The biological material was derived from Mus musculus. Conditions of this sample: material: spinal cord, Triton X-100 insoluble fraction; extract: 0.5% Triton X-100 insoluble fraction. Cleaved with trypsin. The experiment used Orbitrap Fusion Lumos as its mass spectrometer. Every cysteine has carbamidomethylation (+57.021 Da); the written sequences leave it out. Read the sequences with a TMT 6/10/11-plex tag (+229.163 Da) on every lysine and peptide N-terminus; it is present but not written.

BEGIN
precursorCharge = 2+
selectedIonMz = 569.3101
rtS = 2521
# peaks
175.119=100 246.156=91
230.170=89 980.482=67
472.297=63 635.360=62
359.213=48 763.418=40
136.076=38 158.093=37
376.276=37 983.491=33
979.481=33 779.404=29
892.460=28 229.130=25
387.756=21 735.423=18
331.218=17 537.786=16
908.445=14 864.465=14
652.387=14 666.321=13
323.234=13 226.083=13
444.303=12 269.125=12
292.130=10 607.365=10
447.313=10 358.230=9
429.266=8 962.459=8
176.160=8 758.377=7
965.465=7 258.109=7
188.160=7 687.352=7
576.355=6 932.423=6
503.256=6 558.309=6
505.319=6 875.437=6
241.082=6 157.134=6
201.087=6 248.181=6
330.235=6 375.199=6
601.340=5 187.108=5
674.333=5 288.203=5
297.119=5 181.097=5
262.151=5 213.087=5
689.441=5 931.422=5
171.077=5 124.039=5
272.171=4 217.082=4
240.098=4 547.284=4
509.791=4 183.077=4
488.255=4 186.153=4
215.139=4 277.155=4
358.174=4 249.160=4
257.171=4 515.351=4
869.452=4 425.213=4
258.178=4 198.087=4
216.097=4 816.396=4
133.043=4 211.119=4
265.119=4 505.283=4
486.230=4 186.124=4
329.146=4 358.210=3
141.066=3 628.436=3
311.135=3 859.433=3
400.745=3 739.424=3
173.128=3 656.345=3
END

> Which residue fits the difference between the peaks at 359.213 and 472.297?
It works out to 113.084, which fits leucine or isoleucine (L/I) (residue mass 113.084).

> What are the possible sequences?
ELYQEAR
Reliability: high, 99%

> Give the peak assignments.
136.076 -> imm Y | 158.093 -> y(1)-NH3 | 175.119 -> y(1) | 183.077 -> int(EA-H2O) | 201.087 -> int(EA) | 229.130 -> y(2)-NH3 | 230.170 -> intact tag | 240.098 -> int(QE-H2O) | 246.156 -> y(2) | 249.160 -> int(LY-CO) | 258.109 -> int(QE) | 277.155 -> int(LY) | 292.130 -> int(YQ) | 311.135 -> int(QEA-H2O) | 329.146 -> int(QEA) | 331.218 -> a(1) | 358.174 -> y(3)-NH3 | 359.213 -> b(1) | 375.199 -> y(3) | 444.303 -> a(2) | 472.297 -> b(2) | 486.230 -> y(4)-NH3 | 503.256 -> y(4) | 607.365 -> a(3) | 635.360 -> b(3) | 666.321 -> y(5) | 735.423 -> a(4) | 763.418 -> b(4) | 779.404 -> y(6) | 864.465 -> a(5) | 875.437 -> b(5)-NH3 | 892.460 -> b(5)

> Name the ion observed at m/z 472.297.
m/z 472.297: b(2), the first 2 residues (EL), charge 1+.

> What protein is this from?
Metaxin-1 (Mtx1, P47802), residues 169 to 175.

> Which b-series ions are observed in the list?
b1, b2, b3, b4 and b5.